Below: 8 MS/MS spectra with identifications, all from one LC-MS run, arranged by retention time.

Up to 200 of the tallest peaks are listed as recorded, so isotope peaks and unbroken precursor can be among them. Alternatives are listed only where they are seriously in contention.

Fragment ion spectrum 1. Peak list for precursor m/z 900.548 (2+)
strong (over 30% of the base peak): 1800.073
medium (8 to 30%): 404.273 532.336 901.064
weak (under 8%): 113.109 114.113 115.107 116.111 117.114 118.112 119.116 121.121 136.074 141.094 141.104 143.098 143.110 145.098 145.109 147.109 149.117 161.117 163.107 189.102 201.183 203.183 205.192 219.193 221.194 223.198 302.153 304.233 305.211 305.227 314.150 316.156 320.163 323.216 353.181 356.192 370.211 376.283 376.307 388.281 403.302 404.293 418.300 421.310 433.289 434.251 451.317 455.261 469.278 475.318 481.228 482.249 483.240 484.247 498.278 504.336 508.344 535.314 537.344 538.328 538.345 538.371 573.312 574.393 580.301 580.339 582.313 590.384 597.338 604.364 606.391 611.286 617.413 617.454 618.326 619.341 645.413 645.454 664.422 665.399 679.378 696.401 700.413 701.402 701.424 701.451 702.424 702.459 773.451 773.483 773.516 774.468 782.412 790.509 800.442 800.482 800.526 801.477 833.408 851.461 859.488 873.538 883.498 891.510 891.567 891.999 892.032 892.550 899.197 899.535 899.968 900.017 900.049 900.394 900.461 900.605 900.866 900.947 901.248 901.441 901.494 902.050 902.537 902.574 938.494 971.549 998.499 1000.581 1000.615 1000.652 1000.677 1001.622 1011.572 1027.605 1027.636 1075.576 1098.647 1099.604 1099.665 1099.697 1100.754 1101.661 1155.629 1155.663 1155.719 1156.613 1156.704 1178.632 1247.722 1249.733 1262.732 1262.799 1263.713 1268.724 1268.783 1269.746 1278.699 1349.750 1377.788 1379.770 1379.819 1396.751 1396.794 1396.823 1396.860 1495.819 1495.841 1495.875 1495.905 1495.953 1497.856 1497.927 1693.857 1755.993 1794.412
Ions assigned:
451.317  y1 +K(itraq8)
538.345  y2 +S
701.424  y3 +Y
800.482  y4 +V
1027.605  y6 +QV
1098.647  y7 +A
1155.663  y8 +G
1268.724  y9 +I
1396.823  y10 +Q
404.273  b1 +(itraq8)-V
532.336  b2 +Q
645.413  b3 +I
773.483  b5 +GA
1000.615  b7 +QV
1099.665  b8 +V
1262.732  b9 +Y
1349.750  b10 +S
1379.770  y10-NH3
376.283  a1
504.336  a2
892.032  p-NH3^2
1800.073  p
356.192  int(GAQV)
136.074  imm Y
305.211  intact tag
113.109  reporter
114.113  reporter
115.107  reporter
116.111  reporter
117.114  reporter
118.112  reporter
119.116  reporter
121.121  reporter
Sequences that fit:
1. (itraq8)-VQIGAQVVYSK(itraq8) [almost certain]
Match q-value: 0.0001

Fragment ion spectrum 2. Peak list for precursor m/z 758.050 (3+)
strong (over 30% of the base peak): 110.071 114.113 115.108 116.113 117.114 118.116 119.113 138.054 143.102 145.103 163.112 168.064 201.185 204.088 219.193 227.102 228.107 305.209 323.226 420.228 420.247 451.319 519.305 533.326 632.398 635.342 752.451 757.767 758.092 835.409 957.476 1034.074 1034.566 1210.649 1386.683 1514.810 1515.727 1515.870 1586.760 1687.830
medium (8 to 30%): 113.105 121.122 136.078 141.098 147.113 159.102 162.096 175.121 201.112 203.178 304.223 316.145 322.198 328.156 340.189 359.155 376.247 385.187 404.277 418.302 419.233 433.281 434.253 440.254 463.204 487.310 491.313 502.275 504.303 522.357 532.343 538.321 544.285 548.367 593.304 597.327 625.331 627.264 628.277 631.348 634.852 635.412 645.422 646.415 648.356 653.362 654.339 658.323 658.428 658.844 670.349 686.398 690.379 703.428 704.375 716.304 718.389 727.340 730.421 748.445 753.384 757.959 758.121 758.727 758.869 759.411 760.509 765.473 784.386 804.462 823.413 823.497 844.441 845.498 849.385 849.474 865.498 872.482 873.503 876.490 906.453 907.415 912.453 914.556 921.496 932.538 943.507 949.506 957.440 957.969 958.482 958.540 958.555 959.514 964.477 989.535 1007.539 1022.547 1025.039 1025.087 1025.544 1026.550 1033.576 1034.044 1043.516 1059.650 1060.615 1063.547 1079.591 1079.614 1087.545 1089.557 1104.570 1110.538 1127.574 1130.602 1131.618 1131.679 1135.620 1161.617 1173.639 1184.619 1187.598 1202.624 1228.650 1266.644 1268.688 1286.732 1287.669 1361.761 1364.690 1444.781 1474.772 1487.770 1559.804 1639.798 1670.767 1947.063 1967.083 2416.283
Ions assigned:
957.476  y10
404.277  b1 +(itraq8)-V
519.305  b2 +D
1087.545  b7
544.285  b7^2
1184.619  b8 +P
658.323  b9^2 +M
1386.683  b10 +A
1515.727  b11 +E
1586.760  b12 +A
1687.830  b13 +T
957.440  b15^2 +PE
1063.547  b17^2 +IV
1670.767  b13-NH3
835.409  b13-H2O^2
491.313  a2
305.209  intact tag
113.105  reporter
114.113  reporter
115.108  reporter
116.113  reporter
117.114  reporter
118.116  reporter
119.113  reporter
121.122  reporter
958.482  y10+i
Sequences that fit:
1. (itraq8)-VDRPADEPMAEATPEIVGA [almost certain]
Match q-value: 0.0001

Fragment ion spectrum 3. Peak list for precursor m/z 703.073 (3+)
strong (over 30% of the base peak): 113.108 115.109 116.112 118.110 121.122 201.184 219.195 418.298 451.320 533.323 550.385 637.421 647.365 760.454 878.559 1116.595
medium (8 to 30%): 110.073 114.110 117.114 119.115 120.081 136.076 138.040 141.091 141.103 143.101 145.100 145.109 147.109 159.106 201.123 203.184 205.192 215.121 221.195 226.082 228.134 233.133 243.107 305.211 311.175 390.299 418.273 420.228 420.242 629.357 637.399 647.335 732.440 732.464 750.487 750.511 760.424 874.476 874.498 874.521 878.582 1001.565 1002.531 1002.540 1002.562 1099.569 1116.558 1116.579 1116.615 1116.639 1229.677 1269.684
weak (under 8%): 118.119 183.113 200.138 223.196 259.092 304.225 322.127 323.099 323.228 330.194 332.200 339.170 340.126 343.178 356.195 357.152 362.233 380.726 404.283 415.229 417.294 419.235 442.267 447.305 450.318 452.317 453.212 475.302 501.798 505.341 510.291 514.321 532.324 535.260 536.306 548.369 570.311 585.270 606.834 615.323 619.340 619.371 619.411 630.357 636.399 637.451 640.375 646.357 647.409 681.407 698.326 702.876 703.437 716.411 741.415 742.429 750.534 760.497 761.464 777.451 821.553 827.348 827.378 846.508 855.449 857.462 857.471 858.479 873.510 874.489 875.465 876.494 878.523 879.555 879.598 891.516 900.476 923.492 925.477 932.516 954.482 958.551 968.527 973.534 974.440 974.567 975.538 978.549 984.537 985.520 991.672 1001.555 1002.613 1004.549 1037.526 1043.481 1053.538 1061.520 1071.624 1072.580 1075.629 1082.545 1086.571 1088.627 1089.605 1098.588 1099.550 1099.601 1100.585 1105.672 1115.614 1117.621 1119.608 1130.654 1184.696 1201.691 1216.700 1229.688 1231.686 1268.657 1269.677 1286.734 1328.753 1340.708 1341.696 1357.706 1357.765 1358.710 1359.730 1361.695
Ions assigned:
451.320  y1 +K(itraq8)
550.385  y2 +V
637.421  y3 +S
750.511  y4 +L
821.553  y5 +A
878.559  y6 +G
1105.672  y8 +NI
418.298  b1 +(itraq8)-I
533.323  b2 +D
647.365  b3 +N
760.454  b4 +L
874.498  b5 +N
1002.562  b6 +Q
1116.595  b7 +N
1229.677  b8 +I
1357.765  b10 +GA
619.411  y3-H2O
1216.700  y9-NH3
629.357  b3-H2O
742.429  b4-H2O
857.462  b5-NH3
984.537  b6-H2O
985.520  b6-NH3
1098.588  b7-H2O
1099.569  b7-NH3
1269.684  b9-NH3
1340.708  b10-NH3
390.299  a1
619.371  a3
974.567  a6
1201.691  a8
183.113  int(LS-H2O)
200.138  int(NL-CO)
201.123  int(LS)
228.134  int(NL)
356.195  int(LNQ)
357.152  int(NQN)
113.108  reporter
114.110  reporter
115.109  reporter
116.112  reporter
117.114  reporter
118.110  reporter
118.119  reporter
119.115  reporter
121.122  reporter
630.357  b3-H2O+i
761.464  b4+i
879.555  y6+i
Sequences that fit:
1. (itraq8)-IDNLNQNIGALSVK(itraq8) [almost certain]
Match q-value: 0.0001

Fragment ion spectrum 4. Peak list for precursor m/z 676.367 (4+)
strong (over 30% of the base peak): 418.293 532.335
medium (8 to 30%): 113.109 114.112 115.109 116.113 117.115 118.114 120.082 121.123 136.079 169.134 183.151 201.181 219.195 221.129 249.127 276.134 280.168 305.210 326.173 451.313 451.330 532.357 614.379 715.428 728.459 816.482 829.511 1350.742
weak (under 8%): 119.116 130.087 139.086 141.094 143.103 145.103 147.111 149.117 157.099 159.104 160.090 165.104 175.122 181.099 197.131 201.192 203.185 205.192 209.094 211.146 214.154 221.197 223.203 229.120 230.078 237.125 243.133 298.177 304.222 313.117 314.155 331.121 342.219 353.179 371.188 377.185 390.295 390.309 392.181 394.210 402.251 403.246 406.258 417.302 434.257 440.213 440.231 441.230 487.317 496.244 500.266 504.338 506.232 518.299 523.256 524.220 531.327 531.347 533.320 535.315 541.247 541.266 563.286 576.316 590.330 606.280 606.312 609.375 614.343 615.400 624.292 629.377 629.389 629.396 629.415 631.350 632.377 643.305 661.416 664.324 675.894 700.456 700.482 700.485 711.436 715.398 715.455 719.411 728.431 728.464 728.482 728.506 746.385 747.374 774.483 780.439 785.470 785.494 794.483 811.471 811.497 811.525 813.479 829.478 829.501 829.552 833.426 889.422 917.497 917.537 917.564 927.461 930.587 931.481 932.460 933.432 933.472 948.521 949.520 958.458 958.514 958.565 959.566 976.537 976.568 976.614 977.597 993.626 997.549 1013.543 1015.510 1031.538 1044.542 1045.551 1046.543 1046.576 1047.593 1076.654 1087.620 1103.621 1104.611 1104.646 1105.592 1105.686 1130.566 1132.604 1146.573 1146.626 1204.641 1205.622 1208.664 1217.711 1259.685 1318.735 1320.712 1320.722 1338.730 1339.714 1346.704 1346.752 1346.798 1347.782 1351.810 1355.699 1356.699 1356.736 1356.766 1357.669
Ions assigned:
451.313  y1 +K(itraq8)
614.379  y2 +Y
715.428  y3 +T
816.482  y4 +T
917.537  y5 +T
1146.573  y7 +DN
1259.685  y8 +I
1356.736  y9 +P
418.293  b1 +(itraq8)-I
532.335  b2 +N
629.389  b3 +P
728.459  b4 +V
829.511  b5 +T
976.568  b6 +F
1104.646  b7 +Q
1217.711  b8 +L
1346.752  b9 +E
1013.543  y6-H2O
1338.730  y9-H2O
1339.714  y9-NH3
711.436  b4-NH3
811.497  b5-H2O
958.565  b6-H2O
1087.620  b7-NH3
390.295  a1
504.338  a2
298.177  int(PVT)
331.121  int(DNT)
440.213  int(PIDN)
305.210  intact tag
113.109  reporter
114.112  reporter
115.109  reporter
116.113  reporter
117.115  reporter
118.114  reporter
119.116  reporter
121.123  reporter
959.566  b6-H2O+i
Sequences that fit:
1. (itraq8)-INPVTFQLEPIDNTTTYK(itraq8) [almost certain]
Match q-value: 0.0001

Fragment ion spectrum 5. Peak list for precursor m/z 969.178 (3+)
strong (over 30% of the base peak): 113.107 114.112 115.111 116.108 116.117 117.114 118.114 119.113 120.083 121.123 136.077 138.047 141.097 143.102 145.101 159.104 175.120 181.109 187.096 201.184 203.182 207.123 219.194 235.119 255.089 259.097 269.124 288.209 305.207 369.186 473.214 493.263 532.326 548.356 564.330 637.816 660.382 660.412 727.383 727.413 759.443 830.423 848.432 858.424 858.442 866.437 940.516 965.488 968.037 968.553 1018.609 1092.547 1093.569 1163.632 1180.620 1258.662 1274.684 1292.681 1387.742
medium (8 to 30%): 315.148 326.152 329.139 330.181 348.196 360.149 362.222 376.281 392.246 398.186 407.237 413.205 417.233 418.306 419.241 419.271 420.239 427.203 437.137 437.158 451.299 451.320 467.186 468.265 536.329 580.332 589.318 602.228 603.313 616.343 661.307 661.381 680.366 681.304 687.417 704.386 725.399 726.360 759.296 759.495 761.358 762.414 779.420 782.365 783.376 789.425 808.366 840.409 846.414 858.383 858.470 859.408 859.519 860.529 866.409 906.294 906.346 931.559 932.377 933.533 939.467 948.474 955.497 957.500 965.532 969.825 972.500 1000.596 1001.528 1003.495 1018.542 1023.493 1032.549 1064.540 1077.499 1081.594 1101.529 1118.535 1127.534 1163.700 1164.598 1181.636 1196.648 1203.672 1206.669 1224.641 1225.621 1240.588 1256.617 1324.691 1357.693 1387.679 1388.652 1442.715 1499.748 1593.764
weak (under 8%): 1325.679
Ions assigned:
451.320  y1 +K(itraq8)
1224.641  y8
1387.679  y9 +Y
392.246  b1 +(itraq8)-S
564.330  b3 +TA
727.383  b4 +Y
858.442  b5 +M
955.497  b6 +P
1092.547  b7 +H
603.313  b8^2 +L
1292.681  b9 +S
840.409  b5-H2O
637.816  b9-H2O^2
1387.742  b10-H2O
536.329  a3
136.077  imm Y
113.107  reporter
114.112  reporter
115.111  reporter
116.108  reporter
116.117  reporter
117.114  reporter
118.114  reporter
119.113  reporter
121.123  reporter
Sequences that fit:
1. (itraq8)-STAYMPHLSLIYGDLTEEEK(itraq8) [almost certain]
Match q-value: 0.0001

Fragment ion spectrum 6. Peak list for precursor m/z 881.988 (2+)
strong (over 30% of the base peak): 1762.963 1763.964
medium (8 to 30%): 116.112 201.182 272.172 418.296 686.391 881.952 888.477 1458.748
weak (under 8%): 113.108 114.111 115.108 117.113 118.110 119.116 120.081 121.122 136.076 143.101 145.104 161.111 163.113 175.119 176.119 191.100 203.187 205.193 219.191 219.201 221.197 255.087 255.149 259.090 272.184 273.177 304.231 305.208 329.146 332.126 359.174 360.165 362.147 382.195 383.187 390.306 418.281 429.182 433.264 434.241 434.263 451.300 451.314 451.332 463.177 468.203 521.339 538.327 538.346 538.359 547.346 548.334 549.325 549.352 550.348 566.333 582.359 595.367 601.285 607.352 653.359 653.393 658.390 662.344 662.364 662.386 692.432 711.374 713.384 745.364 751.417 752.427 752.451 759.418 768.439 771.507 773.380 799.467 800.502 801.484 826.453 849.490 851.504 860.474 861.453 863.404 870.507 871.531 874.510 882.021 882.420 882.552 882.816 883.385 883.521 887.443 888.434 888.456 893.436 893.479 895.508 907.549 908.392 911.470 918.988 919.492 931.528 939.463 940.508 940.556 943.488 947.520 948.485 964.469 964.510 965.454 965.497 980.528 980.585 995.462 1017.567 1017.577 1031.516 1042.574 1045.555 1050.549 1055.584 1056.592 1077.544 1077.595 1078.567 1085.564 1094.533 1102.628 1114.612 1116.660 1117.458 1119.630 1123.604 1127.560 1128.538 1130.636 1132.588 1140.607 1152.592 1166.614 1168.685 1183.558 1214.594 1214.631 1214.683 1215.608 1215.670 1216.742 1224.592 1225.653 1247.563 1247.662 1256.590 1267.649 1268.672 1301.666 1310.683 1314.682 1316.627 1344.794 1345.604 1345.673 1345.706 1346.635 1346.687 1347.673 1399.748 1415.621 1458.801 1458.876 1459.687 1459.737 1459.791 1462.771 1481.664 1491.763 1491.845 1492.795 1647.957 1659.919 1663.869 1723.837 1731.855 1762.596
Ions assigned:
175.119  y1 +R
272.172  y2 +P
893.436  y7
964.510  y8 +A
1077.595  y9 +I
1214.631  y10 +H
1345.673  y11 +M
418.296  b1 +(itraq8)-L
686.391  b3 +MH
799.467  b4 +I
870.507  b5 +A
1017.577  b6 +F
255.149  y2-NH3
607.352  b8-H2O^2
390.306  a1
521.339  a2
658.390  a3
1762.963  p
113.108  reporter
114.111  reporter
115.108  reporter
116.112  reporter
117.113  reporter
118.110  reporter
119.116  reporter
121.122  reporter
273.177  y2+i
1346.687  y11+i
1763.964  p+i
Sequences that fit:
1. (itraq8)-LMHIAFITMEPR [almost certain]
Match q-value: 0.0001

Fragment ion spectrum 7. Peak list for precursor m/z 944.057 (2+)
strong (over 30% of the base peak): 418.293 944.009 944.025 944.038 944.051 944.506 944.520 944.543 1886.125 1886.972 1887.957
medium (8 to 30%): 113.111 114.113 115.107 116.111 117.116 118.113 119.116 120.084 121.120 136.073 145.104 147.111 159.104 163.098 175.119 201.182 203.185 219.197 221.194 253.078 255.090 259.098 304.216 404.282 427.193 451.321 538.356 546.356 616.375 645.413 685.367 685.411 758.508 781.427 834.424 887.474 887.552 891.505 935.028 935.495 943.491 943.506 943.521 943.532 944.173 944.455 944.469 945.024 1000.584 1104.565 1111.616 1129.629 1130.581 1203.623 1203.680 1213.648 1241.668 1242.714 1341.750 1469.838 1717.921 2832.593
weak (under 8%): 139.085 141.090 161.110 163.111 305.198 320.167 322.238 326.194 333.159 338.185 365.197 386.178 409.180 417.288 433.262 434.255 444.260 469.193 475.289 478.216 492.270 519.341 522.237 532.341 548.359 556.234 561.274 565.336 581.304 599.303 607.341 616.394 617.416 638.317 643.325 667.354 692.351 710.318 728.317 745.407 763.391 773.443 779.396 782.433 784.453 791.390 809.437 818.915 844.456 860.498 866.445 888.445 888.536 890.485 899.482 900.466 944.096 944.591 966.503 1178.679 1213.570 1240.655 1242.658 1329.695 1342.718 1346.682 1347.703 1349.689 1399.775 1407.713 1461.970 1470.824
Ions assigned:
451.321  y1 +K(itraq8)
538.356  y2 +S
685.411  y3 +F
887.474  y5 +SD
1242.714  y8 +LEL
1341.750  y9 +V
1469.838  y10 +Q
418.293  b1 +(itraq8)-I
546.356  b2 +Q
645.413  b3 +V
758.508  b4 +L
887.552  b5 +E
782.433  y4-H2O
492.270  y6-NH3^2
1111.616  y7-H2O
944.051  p^2
113.111  reporter
114.113  reporter
115.107  reporter
116.111  reporter
117.116  reporter
118.113  reporter
119.116  reporter
121.120  reporter
Sequences that fit:
1. (itraq8)-IQVLELSDFSK(itraq8) [almost certain]
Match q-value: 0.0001

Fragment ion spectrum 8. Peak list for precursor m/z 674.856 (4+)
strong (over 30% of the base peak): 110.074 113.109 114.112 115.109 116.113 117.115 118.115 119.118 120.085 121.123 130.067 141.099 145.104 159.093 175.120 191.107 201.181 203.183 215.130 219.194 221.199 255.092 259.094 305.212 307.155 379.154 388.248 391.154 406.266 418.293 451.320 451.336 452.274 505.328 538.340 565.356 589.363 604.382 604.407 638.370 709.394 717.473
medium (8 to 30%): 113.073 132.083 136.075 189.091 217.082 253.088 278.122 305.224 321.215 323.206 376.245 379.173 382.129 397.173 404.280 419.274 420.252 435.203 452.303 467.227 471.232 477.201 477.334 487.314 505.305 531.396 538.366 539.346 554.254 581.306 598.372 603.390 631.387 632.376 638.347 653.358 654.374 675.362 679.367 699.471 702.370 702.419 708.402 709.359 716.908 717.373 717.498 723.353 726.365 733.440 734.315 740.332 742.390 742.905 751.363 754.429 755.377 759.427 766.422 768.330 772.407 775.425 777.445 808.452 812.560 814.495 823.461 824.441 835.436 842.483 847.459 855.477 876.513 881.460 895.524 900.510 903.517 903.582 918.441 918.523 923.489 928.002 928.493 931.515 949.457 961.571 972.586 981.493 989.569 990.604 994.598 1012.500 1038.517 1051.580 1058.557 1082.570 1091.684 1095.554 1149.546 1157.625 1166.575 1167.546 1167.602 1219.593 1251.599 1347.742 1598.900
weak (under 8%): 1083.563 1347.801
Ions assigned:
451.320  y1 +K(itraq8)
565.356  y2 +N
716.908  y10^2
452.274  b1 +(itraq8)-F
638.370  b2 +W
709.394  b3 +A
808.452  b4 +V
923.489  b5 +D
1167.546  b7 +ED
876.513  y5-NH3
708.402  y10-NH3^2
1149.546  b7-H2O
159.093  imm W
305.212  intact tag
113.109  reporter
114.112  reporter
115.109  reporter
116.113  reporter
117.115  reporter
118.115  reporter
119.118  reporter
121.123  reporter
Sequences that fit:
1. (itraq8)-FWAVDEDPPPFPTNTLNK(itraq8) [highly likely]
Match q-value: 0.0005

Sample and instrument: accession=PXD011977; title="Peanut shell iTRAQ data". The sample was obtained from Arachis hypogaea. Conditions of this sample: run type: fraction series; material: shell; extract: high-pH reversed-phase peptide fraction; itraq channels: mixed treatment conditions. Digest: trypsin. Note that the instrument was TripleTOF 5600.